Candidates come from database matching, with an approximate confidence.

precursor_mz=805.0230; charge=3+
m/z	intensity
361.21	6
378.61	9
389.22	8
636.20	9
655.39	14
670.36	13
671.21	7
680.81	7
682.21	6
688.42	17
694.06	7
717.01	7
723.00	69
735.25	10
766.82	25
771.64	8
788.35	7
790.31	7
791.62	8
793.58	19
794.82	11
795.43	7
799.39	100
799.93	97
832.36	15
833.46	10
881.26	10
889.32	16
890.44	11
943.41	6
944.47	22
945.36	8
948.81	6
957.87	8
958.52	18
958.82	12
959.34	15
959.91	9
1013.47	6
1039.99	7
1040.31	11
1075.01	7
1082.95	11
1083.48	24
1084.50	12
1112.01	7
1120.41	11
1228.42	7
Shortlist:
1) TFSYHNMSMEQIGMTHETLR 99%
PTMs: none | Elemental formula: C102H157N29O33S3 | Matched intensity: 39% | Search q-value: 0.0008 | Measured neutral mass: 2412.047 Da | Order not shown by the fragments: S3-Y4, S8-E10, Q11-I12, G13-M14, H16-E17, T18-L19
Matched peaks: 378.61 y6^2+ | 389.22 y3 | 636.20 b5 | 655.39 y5 | 735.25 b12^2+ | 766.82 y13^2+ | 771.64 y19^3+ | 799.39 precursor-H2O^3+ | 832.36 y14^2+ | 881.26 b7 | 889.32 y15^2+ | 944.47 y8 | 945.36 y8 isotope | 957.87 y16^2+ | 1082.95 y18^2+ | 1120.41 b19^2+ | 1228.42 b10

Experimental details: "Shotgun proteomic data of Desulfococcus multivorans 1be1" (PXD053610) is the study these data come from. The sample was taken from Desulfococcus multivorans DSM 2059. Sample conditions: strain: 1be1 (DSM 2059); material: cells; extract: whole-cell lysate, tryptic digest (soluble proteins, shotgun). Protein digestion was performed with trypsin. The instrument used was Bruker Daltonics amaZon series. MS2 resolution: low (0.5 m/z tolerance).